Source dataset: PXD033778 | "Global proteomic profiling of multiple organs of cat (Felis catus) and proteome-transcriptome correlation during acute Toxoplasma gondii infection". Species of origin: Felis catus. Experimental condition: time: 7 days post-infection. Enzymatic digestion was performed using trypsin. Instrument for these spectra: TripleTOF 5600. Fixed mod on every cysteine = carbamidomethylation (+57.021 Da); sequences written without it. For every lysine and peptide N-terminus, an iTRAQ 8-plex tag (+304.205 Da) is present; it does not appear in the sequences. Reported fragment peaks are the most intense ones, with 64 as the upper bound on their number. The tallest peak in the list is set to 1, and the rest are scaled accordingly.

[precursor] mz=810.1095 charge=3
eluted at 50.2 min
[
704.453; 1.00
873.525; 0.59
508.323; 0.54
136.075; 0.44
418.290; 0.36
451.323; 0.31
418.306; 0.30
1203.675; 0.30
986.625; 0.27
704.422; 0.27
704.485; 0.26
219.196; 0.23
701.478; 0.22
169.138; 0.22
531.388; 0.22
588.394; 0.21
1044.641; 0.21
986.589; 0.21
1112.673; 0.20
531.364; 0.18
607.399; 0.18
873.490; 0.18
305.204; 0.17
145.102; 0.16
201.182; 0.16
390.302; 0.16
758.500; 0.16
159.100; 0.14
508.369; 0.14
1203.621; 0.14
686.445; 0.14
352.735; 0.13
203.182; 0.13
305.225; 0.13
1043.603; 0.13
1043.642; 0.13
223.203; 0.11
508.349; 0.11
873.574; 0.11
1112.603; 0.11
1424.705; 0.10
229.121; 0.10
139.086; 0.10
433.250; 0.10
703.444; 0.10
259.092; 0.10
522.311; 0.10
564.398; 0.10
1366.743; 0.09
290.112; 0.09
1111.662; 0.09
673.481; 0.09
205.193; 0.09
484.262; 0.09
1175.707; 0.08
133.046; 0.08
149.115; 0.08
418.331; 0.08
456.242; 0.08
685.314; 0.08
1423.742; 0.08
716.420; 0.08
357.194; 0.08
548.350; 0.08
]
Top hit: ILGLGDLGCYGMGIPVGK (confidence 0.90)
Modifications: only the fixed ones
Chemical formula: C95[13C]14H182N26[15N]2O29S2
Intensity explained: 44%
Backbone bonds with an ion: 15 of 17
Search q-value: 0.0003
Organism: Felis catus
Marked peaks: 451.323 [y1 +K]; 508.349 [y2 +G]; 607.399 [y3 +V]; 704.453 [y4 +P]; 352.735 [y4++]; 418.290 [b1 +I]; 531.388 [b2 +L]; 588.394 [b3 +G]; 701.478 [b4 +L]; 758.500 [b5 +G]; 873.525 [b6 +D]; 986.625 [b7 +L]; 1043.642 [b8 +G]; 1203.675 [b9 +C]; 1366.743 [b10 +Y]; 1423.742 [b11 +G]; 686.445 [y4-H2O]; 390.302 [a1]; 136.075 [imm(Y)]